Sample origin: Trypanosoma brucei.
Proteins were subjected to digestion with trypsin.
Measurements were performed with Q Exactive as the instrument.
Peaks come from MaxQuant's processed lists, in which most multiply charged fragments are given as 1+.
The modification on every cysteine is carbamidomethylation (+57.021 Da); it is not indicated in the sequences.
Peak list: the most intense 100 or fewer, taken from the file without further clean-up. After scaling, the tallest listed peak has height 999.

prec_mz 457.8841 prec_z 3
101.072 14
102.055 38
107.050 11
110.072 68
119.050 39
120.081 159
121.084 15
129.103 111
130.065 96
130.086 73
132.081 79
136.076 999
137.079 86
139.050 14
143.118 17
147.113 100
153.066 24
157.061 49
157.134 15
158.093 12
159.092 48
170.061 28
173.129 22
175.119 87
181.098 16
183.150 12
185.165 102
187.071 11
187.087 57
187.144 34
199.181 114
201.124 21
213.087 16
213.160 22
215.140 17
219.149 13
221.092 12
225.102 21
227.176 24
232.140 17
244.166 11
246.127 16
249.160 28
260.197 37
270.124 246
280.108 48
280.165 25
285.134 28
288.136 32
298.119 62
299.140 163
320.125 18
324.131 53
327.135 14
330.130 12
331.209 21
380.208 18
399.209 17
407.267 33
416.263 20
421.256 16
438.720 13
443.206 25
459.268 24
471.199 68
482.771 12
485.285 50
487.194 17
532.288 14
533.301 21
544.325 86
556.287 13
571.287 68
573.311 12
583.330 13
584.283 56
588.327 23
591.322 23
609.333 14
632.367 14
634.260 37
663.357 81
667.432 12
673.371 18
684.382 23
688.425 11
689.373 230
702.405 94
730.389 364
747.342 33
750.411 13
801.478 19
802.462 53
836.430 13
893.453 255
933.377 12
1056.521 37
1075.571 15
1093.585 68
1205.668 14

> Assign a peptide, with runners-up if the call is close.
EWYYGEHFLK (prob. 0.99)

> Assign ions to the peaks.
a1 at 102.055 | Imm-H at 110.072 | Imm-F at 120.081 | Imm-F iso1 at 121.084 | y1-H2O at 129.103 | y1-NH3 at 130.086 | Imm-Y at 136.076 | Imm-Y iso1 at 137.079 | y1 at 147.113 | Imm-W at 159.092 | int(GE) at 187.071 | int(YG) at 221.092 | y2 at 260.197 | int(HF) at 285.134 | a2 at 288.136 | b2-H2O at 298.119 | int(YY-CO) at 299.140 | int(GEH) at 324.131 | int(YY) at 327.135 | y3 at 407.267 | y7-NH3++ at 438.720 | int(GEHF) at 471.199 | int(YGEH) at 487.194 | y4 at 544.325 | y5 at 673.371 | y6 at 730.389 | y7 at 893.453 | y8 at 1056.521

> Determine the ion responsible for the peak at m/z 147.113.
m/z 147.113 is identified as y1, representing the last residue (K), charge 1+.

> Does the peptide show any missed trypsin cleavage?
Count: 0.